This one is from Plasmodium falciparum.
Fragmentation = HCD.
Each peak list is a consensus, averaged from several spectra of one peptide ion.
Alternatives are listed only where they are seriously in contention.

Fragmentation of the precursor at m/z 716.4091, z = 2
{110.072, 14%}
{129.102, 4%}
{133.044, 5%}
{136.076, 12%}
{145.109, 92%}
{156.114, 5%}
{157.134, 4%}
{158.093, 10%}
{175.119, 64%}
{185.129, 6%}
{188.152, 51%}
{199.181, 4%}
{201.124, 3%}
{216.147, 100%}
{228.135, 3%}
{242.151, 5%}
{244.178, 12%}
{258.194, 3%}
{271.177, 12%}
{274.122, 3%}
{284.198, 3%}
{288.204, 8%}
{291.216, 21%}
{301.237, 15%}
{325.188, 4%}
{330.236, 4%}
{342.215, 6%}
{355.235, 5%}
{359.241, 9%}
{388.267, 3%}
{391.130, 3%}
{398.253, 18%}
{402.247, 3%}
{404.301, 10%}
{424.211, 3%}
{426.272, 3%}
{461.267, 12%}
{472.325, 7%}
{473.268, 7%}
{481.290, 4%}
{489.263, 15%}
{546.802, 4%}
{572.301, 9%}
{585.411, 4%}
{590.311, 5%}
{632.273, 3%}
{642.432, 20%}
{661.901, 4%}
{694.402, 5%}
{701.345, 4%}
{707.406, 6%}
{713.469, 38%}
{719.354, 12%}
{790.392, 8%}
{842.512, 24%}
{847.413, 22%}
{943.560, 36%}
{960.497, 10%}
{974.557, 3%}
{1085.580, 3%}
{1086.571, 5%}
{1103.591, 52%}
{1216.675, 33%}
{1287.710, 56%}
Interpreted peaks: y1 +R = 175.119, y2 +L = 288.204, y3 +A = 359.241, y4 +L = 472.325, y5 +L = 585.411, y6 +G = 642.432, y7 +A = 713.469, y8 +E = 842.512, y9 +T = 943.560, y10 +C(cam) = 1103.591, y11 +I = 1216.675, b1 +(itraq4)-A = 216.147, b3 +IC(cam) = 489.263, b4 +T = 590.311, b5 +E = 719.354, b6 +A = 790.392, b7 +G = 847.413, b8 +L = 960.497, y1-17 = 158.093, y2-17 = 271.177, y3-17 = 342.215, y10-18 = 1085.580, y10-17 = 1086.571, b4-18 = 572.301, b5-18 = 701.345, a1 = 188.152, a2 = 301.237, a3 = 461.267, p-18^2 = 707.406, LA-28 internal = 157.134, LA internal = 185.129, AGL internal = 242.151, IC(cam) internal = 274.122, GLL internal = 284.198, AGLL internal = 355.235, C(cam)TE internal = 391.130, immonium C(cam) = 133.044, tag ion = 145.109
Interpretation: (itraq4)-AIC(cam)TEAGLLALR (99%)
Theoretical neutral mass: 1430.8037 Da
Backbone bonds with an ion: 11 of 11